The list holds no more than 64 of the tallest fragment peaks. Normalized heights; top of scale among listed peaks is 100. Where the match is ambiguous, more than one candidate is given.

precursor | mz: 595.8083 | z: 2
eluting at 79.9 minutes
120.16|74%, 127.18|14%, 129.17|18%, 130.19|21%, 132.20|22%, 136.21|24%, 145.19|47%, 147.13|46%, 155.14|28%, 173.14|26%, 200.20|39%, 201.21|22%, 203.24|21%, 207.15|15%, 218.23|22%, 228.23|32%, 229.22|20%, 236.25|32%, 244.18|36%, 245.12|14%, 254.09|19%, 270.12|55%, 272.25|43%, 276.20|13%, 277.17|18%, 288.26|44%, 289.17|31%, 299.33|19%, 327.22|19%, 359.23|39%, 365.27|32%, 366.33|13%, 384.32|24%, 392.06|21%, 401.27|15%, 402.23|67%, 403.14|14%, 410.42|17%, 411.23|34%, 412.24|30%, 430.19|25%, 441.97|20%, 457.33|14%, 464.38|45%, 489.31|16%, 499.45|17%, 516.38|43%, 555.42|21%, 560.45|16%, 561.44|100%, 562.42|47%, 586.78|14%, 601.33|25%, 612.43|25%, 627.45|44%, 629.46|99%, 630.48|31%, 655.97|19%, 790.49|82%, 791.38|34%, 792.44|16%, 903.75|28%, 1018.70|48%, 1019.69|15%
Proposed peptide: ATDLYYVFAK
Posterior probability: 0.99
Other candidates: none
Modifications: none
Elemental formula: C58H83N11O16
Calculated mass: 1189.6019 Da
Matched intensity: 40%
Bond coverage: 9 of 9
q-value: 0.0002
Taxon: Deinococcus radiodurans
Neutral mass: 1189.602 Da
Ion assignments:
immonium F	120.16
y(1)-H2O	129.17
y(1)-NH3	130.19
immonium Y	136.21
a(2)	145.19
y(1)	147.13
b(2)-H2O	155.14
b(2)	173.14
y(2)-H2O	200.20
y(2)	218.23
b(3)-H2O	270.12
b(3)	288.26
y(3)	365.27
b(4)	401.27
y(4)	464.38
y(9) 2+	560.45
precursor-H2O 2+	586.78
y(5)	627.45
y(6)	790.49
y(6) M+1	791.38
y(8)	1018.70
y(8) M+1	1019.69

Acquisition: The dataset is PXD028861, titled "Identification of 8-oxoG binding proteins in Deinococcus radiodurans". Origin (species): Deinococcus radiodurans R1 = ATCC 13939 = DSM 20539. The sample: strain: R1 (ATCC 13939); material: whole-cell lysate; genotype: wild type; treatment: 8-oxoG-modified RNA bait; medium: TGY; time: harvested at OD600 0.8; extract: RNA affinity pull-down eluate. Enzyme: trypsin. Spectra were acquired by HCD fragmentation. Expect fragment mass errors of up to 0.5 m/z.